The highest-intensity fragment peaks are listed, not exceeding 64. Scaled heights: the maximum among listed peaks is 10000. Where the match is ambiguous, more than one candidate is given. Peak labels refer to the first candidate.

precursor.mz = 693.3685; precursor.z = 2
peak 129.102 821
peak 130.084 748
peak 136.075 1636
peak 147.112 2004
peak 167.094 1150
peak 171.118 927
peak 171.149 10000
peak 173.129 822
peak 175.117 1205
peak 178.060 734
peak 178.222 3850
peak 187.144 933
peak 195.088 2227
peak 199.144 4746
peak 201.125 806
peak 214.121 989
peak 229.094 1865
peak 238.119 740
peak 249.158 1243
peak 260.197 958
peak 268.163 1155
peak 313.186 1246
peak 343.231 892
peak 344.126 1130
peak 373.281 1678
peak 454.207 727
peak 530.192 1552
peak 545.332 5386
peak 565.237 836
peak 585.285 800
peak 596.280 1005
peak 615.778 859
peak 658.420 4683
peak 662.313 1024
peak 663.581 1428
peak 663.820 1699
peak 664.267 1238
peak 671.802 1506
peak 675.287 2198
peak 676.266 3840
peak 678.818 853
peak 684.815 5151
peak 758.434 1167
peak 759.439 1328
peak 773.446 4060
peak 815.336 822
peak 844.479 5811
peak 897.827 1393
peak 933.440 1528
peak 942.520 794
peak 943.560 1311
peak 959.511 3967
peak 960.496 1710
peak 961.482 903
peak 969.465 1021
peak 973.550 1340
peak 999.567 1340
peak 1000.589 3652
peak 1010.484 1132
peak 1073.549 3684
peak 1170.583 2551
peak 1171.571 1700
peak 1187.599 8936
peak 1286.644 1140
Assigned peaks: y1-H2O at 129.102, y1-NH3 at 130.084, y1 at 147.112, a2 at 171.149, b2 at 199.144, int. VN at 214.121, int. NN at 229.094, y2 at 260.197, b3 at 313.186, y3 at 373.281, y5 at 545.332, y11-H2O 2+ at 585.285, y6 at 658.420, y7 at 773.446, y8 at 844.479, y9 at 959.511, y10 at 1073.549, y11-NH3 at 1170.583, y11 at 1187.599, y12 at 1286.644
First choice: VVNNDADIGDLLK (prob. 99%)
Molecular formula: C59H100N16O22
Calculated monoisotopic mass: 1384.7198 Da
Intensity explained: 51%
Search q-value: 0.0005
Measured neutral mass: 1384.722 Da
Residues whose order the peaks leave open: G9-D10

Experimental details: Sampled organism(s): Pyropia haitanensis. Conditions of this sample: material: thalli; treatment: desiccation to 5% relative water content. Peptides were produced with trypsin as the protease. MS instrument: Orbitrap Fusion Lumos | fragmentation: HCD.